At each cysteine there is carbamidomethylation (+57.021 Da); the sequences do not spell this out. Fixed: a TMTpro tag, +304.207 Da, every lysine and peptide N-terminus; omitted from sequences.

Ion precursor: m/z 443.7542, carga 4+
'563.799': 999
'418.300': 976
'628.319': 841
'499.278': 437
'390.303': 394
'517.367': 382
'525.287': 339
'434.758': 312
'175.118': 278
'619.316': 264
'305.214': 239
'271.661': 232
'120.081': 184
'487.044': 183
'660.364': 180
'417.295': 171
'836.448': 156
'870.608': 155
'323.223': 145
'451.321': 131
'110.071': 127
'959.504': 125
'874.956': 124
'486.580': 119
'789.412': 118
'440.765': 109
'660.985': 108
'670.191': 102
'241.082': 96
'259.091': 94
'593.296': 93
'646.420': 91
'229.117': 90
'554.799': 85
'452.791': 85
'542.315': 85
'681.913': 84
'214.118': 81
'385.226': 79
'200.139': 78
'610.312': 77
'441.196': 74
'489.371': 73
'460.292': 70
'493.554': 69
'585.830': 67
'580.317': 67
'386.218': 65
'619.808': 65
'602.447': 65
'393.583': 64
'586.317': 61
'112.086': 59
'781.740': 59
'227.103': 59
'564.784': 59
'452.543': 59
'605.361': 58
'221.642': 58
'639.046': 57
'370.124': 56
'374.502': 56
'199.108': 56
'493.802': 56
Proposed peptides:
  LVEEEVNIPNRR	0.99
Elemental formula: C70[13C]7H131N21[15N]2O24
Calculated monoisotopic mass: 1770.9913 Da
Precursor error: -2.0 ppm
Explained intensity: 62%
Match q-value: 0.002
Organism: Homo sapiens
Precursor neutral mass: 1770.988 Da
Residues the ladder does not order: N7-I8, P9-R11
Peaks accounted for:
ion	m/z
R-NH3 immonium	112.086
y1	175.118
internal VN	214.118
internal VE	229.117
internal EE-H2O	241.082
internal EE	259.091
y4²⁺	271.661
tag ion	305.214
y6²⁺	385.226
a1	390.303
b1	418.300
y7²⁺	434.758
a2	489.371
y8²⁺	499.278
b2	517.367
y4-NH3	525.287
y4	542.315
y9-H2O²⁺	554.799
y9²⁺	563.799
y10-H2O²⁺	619.316
y10-NH3²⁺	619.808
y10²⁺	628.319

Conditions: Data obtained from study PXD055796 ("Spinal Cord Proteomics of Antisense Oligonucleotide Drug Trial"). Organism(s): Homo sapiens. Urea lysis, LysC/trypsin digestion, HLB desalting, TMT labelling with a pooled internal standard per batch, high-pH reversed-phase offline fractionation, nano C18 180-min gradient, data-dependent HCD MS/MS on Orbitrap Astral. Conditions of this sample: run type: fraction series; material: spinal cord tissue; extract: high-pH reversed-phase peptide fraction; fraction: 57. Enzymatic digestion was performed using trypsin. Note that the data were acquired on Orbitrap Astral with HCD fragmentation.